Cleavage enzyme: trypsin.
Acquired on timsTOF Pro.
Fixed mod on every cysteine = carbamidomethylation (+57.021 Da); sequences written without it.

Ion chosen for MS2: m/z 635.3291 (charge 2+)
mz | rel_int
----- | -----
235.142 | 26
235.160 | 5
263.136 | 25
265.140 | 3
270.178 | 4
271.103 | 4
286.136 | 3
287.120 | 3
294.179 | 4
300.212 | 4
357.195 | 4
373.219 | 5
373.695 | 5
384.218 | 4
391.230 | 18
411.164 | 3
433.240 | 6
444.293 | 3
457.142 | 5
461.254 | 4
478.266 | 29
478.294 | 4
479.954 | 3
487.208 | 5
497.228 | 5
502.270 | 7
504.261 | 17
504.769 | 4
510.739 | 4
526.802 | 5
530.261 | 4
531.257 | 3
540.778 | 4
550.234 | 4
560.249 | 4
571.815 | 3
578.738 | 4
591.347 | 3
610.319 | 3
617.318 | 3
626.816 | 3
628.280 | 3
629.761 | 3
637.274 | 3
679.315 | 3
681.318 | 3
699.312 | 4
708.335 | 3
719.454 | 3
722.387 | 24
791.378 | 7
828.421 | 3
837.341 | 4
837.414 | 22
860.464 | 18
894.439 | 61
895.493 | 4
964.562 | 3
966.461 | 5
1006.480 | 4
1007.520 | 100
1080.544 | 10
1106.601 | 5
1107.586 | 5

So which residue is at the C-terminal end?
Residue: lysine (K).

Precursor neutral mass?
Result 1268.644 Da; calc: (m/z − 1.00728) × 2.

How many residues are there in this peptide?
11 residues in total.

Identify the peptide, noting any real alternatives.
YVIGDMISPFK
ID confidence: confident, 99%

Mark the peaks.
294.179 is y2, 391.230 is y3, 478.266 is y4, 591.347 is y5, 722.387 is y6, 837.414 is y7, 894.439 is y8, 1007.520 is y9, 504.261 is y9++, 1106.601 is y10, 263.136 is b2, 433.240 is b4, 679.315 is b6, 373.219 is y3-H2O, 530.261 is b5-H2O, 235.142 is a2, 626.816 is precursor-NH3++, 270.178 is VIG internal, 286.136 is IGD internal

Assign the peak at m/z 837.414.
m/z 837.414: y7, the last 7 residues (DMISPFK), charge 1+.

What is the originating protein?
HD family metal-dependent phosphohydrolase (CCNA_03892, A0A0H3ICY6), residues 94 to 104.

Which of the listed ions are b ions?
b2, b4 and b6.